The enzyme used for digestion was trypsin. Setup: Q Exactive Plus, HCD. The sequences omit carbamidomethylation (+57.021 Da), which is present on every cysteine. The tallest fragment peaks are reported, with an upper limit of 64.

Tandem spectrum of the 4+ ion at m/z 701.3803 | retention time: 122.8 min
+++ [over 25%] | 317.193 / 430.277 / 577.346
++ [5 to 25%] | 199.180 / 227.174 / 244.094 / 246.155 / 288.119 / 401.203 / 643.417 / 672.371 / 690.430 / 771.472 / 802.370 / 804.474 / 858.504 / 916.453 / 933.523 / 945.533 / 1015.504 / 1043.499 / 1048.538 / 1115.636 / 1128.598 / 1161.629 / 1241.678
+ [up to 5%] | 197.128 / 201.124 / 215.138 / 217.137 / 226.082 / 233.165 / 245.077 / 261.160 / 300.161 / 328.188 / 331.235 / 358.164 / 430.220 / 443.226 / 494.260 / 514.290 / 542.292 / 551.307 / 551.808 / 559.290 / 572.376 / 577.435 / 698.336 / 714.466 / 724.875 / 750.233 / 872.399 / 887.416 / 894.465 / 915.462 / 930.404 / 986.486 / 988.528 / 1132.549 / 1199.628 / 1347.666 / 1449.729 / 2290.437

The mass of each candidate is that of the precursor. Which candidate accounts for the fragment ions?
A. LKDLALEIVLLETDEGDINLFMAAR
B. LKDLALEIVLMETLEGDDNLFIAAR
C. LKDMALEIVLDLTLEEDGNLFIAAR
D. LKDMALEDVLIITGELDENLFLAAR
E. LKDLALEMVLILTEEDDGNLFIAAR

D
The number of matched b and y ions is 2 for A, 6 for B, 11 for C, 16 for D and 6 for E.

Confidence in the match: 99%
Labelled peaks: 246.155 (y2) | 317.193 (y3) | 430.277 (y4) | 577.346 (y5) | 690.430 (y6) | 804.474 (y7) | 933.523 (y8) | 1048.538 (y9) | 1161.629 (y10) | 724.875 (y13++) | 559.290 (b5) | 672.371 (b6) | 916.453 (b8) | 1015.504 (b9) | 1128.598 (b10) | 1241.678 (b11) | 300.161 (y3-NH3) | 197.128 (internal IT-H2O) | 199.180 (internal LI-CO) | 215.138 (internal IT) | 226.082 (internal EN-H2O) | 227.174 (internal LI) | 233.165 (internal LF-CO) | 244.094 (internal EN) | 245.077 (internal ED) | 261.160 (internal LF) | 288.119 (internal TGE) | 328.188 (internal DVL) | 401.203 (internal ITGE)